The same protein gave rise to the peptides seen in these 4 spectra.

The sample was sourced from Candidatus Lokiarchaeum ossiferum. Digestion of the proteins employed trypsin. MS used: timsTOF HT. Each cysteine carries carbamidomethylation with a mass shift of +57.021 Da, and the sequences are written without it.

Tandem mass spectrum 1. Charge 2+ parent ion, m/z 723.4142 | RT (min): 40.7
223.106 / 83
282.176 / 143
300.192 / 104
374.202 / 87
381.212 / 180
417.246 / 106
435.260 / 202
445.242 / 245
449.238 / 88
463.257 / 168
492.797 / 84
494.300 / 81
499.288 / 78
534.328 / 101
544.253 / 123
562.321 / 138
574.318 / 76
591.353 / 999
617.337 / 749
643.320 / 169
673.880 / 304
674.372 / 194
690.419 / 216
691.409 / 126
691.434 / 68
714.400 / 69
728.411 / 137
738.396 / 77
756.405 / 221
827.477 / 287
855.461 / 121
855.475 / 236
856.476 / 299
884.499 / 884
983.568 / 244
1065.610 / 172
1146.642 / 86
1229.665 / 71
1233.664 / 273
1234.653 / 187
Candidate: VLSYVGHVPLYAK
Match confidence: 99%
Fragment ions: 300.192 b3; 381.212 y3; 435.260 a4; 445.242 b4-18; 463.257 b4; 494.300 y4; 534.328 a5; 562.321 b5; 574.318 y5-17; 591.353 y5; 617.337 y11^2; 673.880 y12^2; 690.419 y6; 714.400 p-18^2; 728.411 a7; 738.396 b7-18; 756.405 b7; 827.477 y7; 855.475 b8; 884.499 y8; 983.568 y9; 1065.610 b10; 1146.642 y10; 1233.664 y11

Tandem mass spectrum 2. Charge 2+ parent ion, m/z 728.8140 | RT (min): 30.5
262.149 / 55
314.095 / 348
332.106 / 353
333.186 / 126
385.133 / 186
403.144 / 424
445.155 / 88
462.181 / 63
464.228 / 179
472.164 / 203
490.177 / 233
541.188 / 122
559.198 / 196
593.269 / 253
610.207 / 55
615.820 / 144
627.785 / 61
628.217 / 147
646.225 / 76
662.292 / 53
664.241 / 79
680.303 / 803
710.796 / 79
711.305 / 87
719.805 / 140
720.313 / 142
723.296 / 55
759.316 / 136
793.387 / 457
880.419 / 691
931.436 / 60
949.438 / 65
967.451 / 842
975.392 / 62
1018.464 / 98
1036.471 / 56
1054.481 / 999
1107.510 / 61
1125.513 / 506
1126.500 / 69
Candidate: DSEASSSLSEMASR
Match confidence: 99%
Fragment ions: 262.149 y2; 314.095 b3-18; 332.106 b3; 333.186 y3; 385.133 b4-18; 403.144 b4; 462.181 a5; 464.228 y4; 472.164 b5-18; 490.177 b5; 559.198 b6-18; 593.269 y5; 627.785 y12^2; 646.225 b7-18; 662.292 y6-18; 664.241 b7; 680.303 y6; 719.805 p-18^2; 759.316 b8-18; 793.387 y7; 880.419 y8; 949.438 y9-18; 967.451 y9; 975.392 b10-18; 1036.471 y10-18; 1054.481 y10; 1107.510 y11-18; 1125.513 y11

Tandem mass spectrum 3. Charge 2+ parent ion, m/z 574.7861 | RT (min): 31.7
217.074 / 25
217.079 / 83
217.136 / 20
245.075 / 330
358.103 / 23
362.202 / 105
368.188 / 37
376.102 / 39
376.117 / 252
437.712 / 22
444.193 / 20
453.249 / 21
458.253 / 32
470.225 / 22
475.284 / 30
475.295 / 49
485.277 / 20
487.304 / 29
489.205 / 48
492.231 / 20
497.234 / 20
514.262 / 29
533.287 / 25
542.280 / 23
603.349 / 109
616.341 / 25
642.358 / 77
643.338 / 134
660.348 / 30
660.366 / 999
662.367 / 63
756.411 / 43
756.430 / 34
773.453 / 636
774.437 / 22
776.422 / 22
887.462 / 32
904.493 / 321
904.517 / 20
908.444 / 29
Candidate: DEMIGQLNTK
Match confidence: 99%
Fragment ions: 217.079 a2; 245.075 b2; 358.103 b3-18; 362.202 y3; 376.117 b3; 458.253 y4-17; 475.284 y4; 489.205 b4; 603.349 y5; 642.358 y6-18; 643.338 y6-17; 660.366 y6; 756.430 y7-17; 773.453 y7; 887.462 y8-17; 904.493 y8

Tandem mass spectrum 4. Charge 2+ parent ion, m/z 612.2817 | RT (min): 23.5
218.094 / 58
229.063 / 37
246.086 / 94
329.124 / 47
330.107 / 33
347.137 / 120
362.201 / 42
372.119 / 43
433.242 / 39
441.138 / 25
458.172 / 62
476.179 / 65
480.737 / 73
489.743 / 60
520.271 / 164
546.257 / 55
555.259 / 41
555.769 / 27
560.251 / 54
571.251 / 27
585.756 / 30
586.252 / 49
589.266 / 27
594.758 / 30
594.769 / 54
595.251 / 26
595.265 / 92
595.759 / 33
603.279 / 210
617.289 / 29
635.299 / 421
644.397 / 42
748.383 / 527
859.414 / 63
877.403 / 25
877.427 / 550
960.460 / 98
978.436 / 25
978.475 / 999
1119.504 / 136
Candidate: NMTELDSANTK
Match confidence: 99%
Fragment ions: 218.094 a2; 229.063 b2-17; 246.086 b2; 329.124 b3-18; 330.107 b3-17; 347.137 b3; 362.201 y3; 433.242 y4; 458.172 b4-18; 476.179 b4; 480.737 y9-18^2; 489.743 y9^2; 520.271 y5; 546.257 y10-18^2; 555.259 y10^2; 571.251 b5-18; 589.266 b5; 603.279 p-18^2; 617.289 y6-18; 635.299 y6; 748.383 y7; 859.414 y8-18; 877.427 y8; 960.460 y9-18; 978.475 y9

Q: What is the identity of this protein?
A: Chromosome partition protein Smc (NEF87_004941, A0ABY6HYP9).

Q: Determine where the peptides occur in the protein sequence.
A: NMTELDSANTK (47-57), DSEASSSLSEMASR (188-201), DEMIGQLNTK (252-261), VLSYVGHVPLYAK (381-393).

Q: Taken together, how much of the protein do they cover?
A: Coverage 12% (48/404 residues).